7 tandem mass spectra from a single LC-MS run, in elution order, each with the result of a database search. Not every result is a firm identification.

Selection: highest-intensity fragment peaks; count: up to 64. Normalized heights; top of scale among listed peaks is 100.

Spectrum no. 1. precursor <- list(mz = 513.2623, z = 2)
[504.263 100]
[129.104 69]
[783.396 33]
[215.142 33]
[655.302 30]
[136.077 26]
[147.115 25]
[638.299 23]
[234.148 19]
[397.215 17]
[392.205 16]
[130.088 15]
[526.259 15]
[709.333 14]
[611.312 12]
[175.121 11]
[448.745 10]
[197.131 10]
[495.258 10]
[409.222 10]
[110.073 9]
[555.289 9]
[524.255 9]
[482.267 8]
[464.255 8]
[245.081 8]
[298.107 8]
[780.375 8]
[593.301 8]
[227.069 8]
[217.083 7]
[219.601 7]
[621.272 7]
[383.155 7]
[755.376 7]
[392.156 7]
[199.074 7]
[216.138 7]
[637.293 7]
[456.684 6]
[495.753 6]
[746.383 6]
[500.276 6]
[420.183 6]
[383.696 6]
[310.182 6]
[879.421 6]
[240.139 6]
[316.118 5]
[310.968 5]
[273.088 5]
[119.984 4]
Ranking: {"ELKEEYSK": 0.99}
Order taken from the database: none
Marked peaks: 129.104 is y1-H2O, 130.088 is y1-NH3, 136.077 is imm Y, 147.115 is y1, 215.142 is a2, 216.138 is y2-H2O, 234.148 is y2, 392.205 is y6^2, 397.215 is y3, 448.745 is y7^2, 482.267 is b4-H2O, 500.276 is b4, 504.263 is parent-H2O^2, 526.259 is y4, 611.312 is b5-H2O, 637.293 is y5-H2O, 655.302 is y5, 783.396 is y6, 879.421 is b7

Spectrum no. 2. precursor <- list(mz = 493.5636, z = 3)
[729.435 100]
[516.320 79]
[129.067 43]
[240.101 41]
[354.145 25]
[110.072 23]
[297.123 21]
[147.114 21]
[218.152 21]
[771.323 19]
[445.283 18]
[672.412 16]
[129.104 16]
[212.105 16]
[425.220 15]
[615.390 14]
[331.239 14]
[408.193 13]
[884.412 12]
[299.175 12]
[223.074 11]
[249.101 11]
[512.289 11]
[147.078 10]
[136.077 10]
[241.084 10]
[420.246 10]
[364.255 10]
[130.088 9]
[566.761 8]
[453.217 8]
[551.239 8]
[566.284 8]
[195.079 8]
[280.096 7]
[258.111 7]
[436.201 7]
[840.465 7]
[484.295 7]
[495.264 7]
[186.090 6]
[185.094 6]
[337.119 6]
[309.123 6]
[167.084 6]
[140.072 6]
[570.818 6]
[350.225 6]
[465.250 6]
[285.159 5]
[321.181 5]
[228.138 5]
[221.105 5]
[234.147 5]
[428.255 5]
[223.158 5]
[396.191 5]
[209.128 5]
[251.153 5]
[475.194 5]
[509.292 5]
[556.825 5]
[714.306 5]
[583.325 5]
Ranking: {"ETVQHIGYDDSSK": 0.90}
Order taken from the database: E1-H5
Marked peaks: 110.072 is imm H, 129.104 is y1-H2O, 130.088 is y1-NH3, 136.077 is imm Y, 147.114 is y1, 234.147 is y2, 321.181 is y3, 551.239 is y5, 566.761 is y10-NH3^2, 714.306 is y6, 771.323 is y7, 884.412 is y8

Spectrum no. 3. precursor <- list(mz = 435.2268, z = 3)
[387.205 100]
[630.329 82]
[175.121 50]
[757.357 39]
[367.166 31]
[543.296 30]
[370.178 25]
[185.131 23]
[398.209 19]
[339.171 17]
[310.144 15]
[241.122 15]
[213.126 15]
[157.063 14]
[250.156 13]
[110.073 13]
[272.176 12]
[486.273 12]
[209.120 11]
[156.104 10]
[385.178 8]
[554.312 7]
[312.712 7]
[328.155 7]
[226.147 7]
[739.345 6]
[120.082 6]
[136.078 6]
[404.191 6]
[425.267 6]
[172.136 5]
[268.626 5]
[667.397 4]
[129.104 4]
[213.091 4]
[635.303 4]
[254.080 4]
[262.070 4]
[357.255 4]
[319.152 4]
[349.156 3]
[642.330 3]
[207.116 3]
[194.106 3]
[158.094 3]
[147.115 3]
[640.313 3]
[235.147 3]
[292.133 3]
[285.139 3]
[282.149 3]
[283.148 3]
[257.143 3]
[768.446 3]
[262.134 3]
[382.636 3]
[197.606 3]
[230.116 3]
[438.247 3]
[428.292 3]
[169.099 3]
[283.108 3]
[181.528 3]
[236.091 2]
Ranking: unknown

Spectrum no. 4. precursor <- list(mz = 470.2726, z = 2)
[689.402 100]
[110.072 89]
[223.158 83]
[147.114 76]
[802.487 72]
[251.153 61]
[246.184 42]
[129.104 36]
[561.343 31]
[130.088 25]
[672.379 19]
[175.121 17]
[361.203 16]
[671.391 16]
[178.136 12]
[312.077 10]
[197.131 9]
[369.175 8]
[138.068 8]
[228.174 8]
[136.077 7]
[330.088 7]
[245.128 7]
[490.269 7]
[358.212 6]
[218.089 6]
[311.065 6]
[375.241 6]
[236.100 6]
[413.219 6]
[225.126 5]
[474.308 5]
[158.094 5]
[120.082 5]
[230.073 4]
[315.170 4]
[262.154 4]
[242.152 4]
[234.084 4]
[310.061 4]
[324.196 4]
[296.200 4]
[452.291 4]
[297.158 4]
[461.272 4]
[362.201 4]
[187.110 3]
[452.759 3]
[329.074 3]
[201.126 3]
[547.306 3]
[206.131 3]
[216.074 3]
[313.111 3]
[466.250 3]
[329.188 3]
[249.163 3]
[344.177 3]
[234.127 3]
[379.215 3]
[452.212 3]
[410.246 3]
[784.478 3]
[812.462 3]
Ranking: {"HLQSVLSR": 0.99}
Order taken from the database: none
Marked peaks: 110.072 is imm H, 158.094 is y1-NH3, 175.121 is y1, 187.110 is int(SV), 201.126 is int(LS), 223.158 is a2, 242.152 is int(LQ), 245.128 is y2-NH3, 251.153 is b2, 262.154 is y2, 297.158 is int(QSV-H2O), 315.170 is int(QSV), 329.188 is int(LQS), 358.212 is y3-NH3, 361.203 is b3-H2O, 375.241 is y3, 379.215 is b3, 461.272 is parent-H2O^2, 466.250 is b4, 474.308 is y4, 547.306 is b5-H2O, 561.343 is y5, 671.391 is y6-H2O, 672.379 is y6-NH3, 689.402 is y6, 784.478 is y7-H2O, 802.487 is y7

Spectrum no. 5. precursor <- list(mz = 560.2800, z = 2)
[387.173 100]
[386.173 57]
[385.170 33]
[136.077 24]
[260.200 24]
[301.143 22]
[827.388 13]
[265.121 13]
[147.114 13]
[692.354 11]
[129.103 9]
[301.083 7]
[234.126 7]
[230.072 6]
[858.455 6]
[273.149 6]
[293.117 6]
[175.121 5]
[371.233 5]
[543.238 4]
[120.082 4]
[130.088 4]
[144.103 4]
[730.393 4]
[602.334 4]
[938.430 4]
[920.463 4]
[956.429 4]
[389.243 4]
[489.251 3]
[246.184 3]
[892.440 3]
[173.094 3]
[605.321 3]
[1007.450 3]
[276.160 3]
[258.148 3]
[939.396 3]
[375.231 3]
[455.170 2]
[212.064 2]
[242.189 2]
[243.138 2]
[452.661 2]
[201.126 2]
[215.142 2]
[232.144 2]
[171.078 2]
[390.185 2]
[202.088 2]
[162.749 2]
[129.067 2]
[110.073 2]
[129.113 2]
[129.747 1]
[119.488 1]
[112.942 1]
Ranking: {"NFQQIQEGR": 0.90}
Order taken from the database: N1-F2, Q6-E7
Marked peaks: 120.082 is imm F, 175.121 is y1, 232.144 is y2, 234.126 is a2, 390.185 is b3, 489.251 is y4, 602.334 is y5, 730.393 is y6, 858.455 is y7

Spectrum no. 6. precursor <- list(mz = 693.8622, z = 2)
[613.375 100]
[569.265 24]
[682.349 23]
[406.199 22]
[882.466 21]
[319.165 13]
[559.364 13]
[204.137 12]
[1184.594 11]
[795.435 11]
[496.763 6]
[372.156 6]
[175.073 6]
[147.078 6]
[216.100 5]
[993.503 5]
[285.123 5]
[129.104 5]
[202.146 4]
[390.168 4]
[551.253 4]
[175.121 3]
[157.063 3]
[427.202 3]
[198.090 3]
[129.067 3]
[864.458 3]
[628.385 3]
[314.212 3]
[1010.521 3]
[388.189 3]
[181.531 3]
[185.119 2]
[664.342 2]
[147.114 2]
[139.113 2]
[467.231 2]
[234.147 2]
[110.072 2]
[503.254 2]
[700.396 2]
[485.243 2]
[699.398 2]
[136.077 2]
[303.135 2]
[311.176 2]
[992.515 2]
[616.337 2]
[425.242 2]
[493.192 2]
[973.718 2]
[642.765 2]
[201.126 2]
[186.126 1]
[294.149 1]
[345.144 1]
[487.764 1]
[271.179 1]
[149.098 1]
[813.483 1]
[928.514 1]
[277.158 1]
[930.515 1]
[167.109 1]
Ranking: unidentified

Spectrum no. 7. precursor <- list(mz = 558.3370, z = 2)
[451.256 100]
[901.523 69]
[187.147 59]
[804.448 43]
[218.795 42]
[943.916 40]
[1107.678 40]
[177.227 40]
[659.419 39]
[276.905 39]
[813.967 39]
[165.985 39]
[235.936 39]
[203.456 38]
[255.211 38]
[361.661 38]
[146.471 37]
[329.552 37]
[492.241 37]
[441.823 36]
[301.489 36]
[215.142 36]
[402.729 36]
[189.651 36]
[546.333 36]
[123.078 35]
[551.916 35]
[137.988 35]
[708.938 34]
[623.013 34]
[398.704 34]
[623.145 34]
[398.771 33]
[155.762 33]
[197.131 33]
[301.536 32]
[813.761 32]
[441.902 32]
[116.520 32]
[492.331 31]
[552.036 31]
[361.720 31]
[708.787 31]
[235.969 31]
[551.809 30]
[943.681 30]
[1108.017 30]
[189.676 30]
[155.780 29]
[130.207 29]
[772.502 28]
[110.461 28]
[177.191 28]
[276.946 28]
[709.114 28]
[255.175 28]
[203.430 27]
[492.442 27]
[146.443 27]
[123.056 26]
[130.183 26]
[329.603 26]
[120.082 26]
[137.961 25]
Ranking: {"LTEILTQVAK": 0.75, "other": 0.25}
Marked peaks: 187.147 is a2, 197.131 is b2-H2O, 215.142 is b2, 546.333 is y5, 659.419 is y6, 772.502 is y7

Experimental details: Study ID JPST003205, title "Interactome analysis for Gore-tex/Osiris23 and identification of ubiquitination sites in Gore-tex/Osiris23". The sample was sourced from Drosophila melanogaster. Protease for the digest: trypsin.